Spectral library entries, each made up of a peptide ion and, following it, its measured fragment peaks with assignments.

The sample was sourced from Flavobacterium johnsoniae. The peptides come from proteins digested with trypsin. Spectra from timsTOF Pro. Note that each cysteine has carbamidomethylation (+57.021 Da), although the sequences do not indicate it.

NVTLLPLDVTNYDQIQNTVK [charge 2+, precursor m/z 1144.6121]
[297.157,2] "b3-H2O" | [326.172,3] "int. PLD" | [328.220,5] | [340.201,2]
[383.228,2] | [392.226,3] | [398.192,3] | [403.162,3]
[410.235,7] "b4-H2O" | [428.251,18] "b4" | [461.154,3] | [461.270,2] "y4"
[462.281,3] | [489.229,4] | [492.217,1] | [506.278,3]
[511.289,1] | [513.345,9] | [522.264,3] | [524.307,6] "b5-NH3"
[526.289,3] "int. PLDVT" | [529.305,3] | [538.312,3] | [541.335,35] "b5"
[542.354,11] | [542.634,2] | [551.289,1] | [580.350,4]
[589.332,5] "y5" | [591.338,2] | [602.286,3] | [610.271,4]
[619.219,2] | [637.333,3] | [638.381,2] "b6" | [658.278,3]
[688.250,3] | [702.413,2] "y6" | [707.353,3] | [723.366,2]
[735.388,1] | [749.371,2] | [751.462,7] "b7" | [752.365,2]
[777.370,2] | [789.413,8] | [828.475,1] | [830.476,7] "y7"
[866.481,2] | [868.491,2] | [878.431,1] | [897.707,3]
[909.441,2] | [922.976,4] | [931.438,3] | [966.569,3]
[974.452,4] | [987.541,4] "y17 2+" | [991.551,6] | [1006.495,1]
[1007.460,3] | [1010.644,3] | [1023.968,3] | [1024.454,2]
[1039.067,3] | [1039.440,2] | [1064.487,2] | [1066.633,2] "b10"
[1077.947,2] | [1108.549,2] "y9" | [1109.562,2] | [1147.478,3]
[1147.928,2] | [1148.723,1] | [1157.579,3] | [1171.494,2]
[1181.651,2] | [1186.626,2] | [1204.607,1] "y10-H2O" | [1237.563,2]
[1283.635,2] | [1324.649,4] | [1401.458,4] | [1410.692,1]
[1411.102,2] | [1447.108,1] | [1484.758,2] | [1538.714,1]
[1747.884,22] "y15" | [1860.971,9] "y16" | [2270.200,18] | [2288.225,100] "precursor"
[2289.106,53] | [2290.065,19] | [2291.138,16]
Confidence: 0.99

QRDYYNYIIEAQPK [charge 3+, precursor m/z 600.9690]
[244.164,18] "y2" | [249.158,9] | [316.121,25] | [340.660,29]
[357.203,17] | [373.149,5] | [384.692,17] | [385.556,28]
[398.179,20] | [399.741,29] "y7 2+" | [400.178,18] | [402.237,17]
[412.174,22] "b6-NH3 2+" | [420.689,36] "b6 2+" | [429.153,12] | [443.259,34] "y4"
[451.262,5] | [481.178,21] | [497.325,18] | [502.721,29]
[503.204,17] | [510.931,29] | [516.224,14] | [527.739,26]
[538.907,35] | [540.261,20] | [540.279,21] | [545.256,17] "b4-H2O"
[546.233,22] "b4-NH3" | [550.308,22] | [554.286,12] "y5-H2O" | [555.252,42]
[558.245,38] | [562.326,20] | [564.258,16] | [572.304,77] "y5"
[578.233,39] | [594.963,37] "precursor-H2O 3+" | [606.272,9] | [611.289,18]
[619.321,21] | [634.323,17] | [639.270,17] | [643.251,19]
[676.358,5] | [680.276,18] | [683.385,33] | [685.390,46] "y6"
[686.390,73] | [706.368,16] | [707.357,22] | [726.320,42] "b5"
[732.783,22] | [754.303,18] | [755.378,11] | [778.311,9]
[778.483,24] | [781.344,17] | [797.924,19] | [798.475,42] "y7"
[815.396,17] | [821.403,18] | [822.420,20] | [827.901,33] "b13 2+"
[840.363,100] "b6" | [840.391,9] | [843.432,11] | [847.351,18]
[852.863,14] | [854.964,18] | [855.492,14] | [875.477,5]
[891.517,11] | [961.539,17] "y8" | [962.522,12] | [972.540,19]
[975.431,7] "a7" | [977.435,17] | [986.387,11] | [1000.446,12]
[1003.433,66] "b7" | [1006.445,5] | [1029.422,12] | [1046.318,27]
[1113.542,12] | [1116.514,9] "b8" | [1119.580,5] | [1161.564,10]
Confidence: 0.99

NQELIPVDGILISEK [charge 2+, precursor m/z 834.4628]
[243.109,6] "b2" | [243.116,6] | [243.269,1] | [243.573,1]
[244.093,2] | [260.068,2] | [286.087,1] | [293.095,2]
[296.085,1] | [310.105,2] | [337.113,1] | [342.188,1]
[345.161,1] | [354.142,2] "b3-H2O" | [354.163,2] | [355.063,1]
[355.121,9] "b3-NH3" | [356.132,1] | [356.192,2] | [363.191,3] "y3"
[369.179,3] "int. PVDG" | [371.185,1] | [372.153,21] "b3" | [373.150,3]
[386.206,3] | [389.206,2] | [399.191,1] | [405.177,1]
[424.181,2] | [426.193,2] | [450.191,3] | [451.188,2]
[454.260,2] | [457.238,6] "a4" | [457.266,2] | [464.281,2]
[466.266,2] | [468.209,7] "b4-NH3" | [476.282,3] | [478.272,2] "y9-H2O 2+"
[482.254,2] | [485.236,77] "b4" | [487.283,1] "y9 2+" | [488.287,1]
[495.219,1] | [514.233,1] | [515.278,1] | [520.312,1]
[535.806,1] "y10 2+" | [536.282,1] | [536.301,2] | [536.810,2]
[553.298,4] | [562.284,3] | [564.262,6] | [567.351,8]
[570.312,2] | [570.323,2] "a5" | [570.338,2] | [581.299,4] "b5-NH3"
[582.289,5] | [583.322,1] | [589.353,3] "y5" | [595.342,5] "int. PVDGIL"
[598.320,37] "b5" | [598.371,1] | [621.361,2] | [641.321,2]
[708.438,10] | [721.910,1] | [724.355,1] | [759.459,6] "y7"
[769.439,2] | [778.448,2] | [795.443,2] | [795.474,2]
[797.463,2] | [817.443,3] | [825.451,2] "precursor-H2O 2+" | [874.491,3] "y8"
[908.538,2] | [913.365,1] | [942.533,1] | [973.559,3] "y9"
[1008.637,1] | [1052.597,1] "y10-H2O" | [1054.596,2] | [1070.271,1]
[1070.609,100] "y10" | [1073.646,1] | [1183.689,23] "y11" | [1191.584,2]
[1204.249,3] | [1211.911,1] | [1212.396,1] | [1296.768,3] "y12"
[1297.629,2] | [1297.786,4] | [1407.832,1] "y13-H2O" | [1425.810,2] "y13"
Confidence: 0.99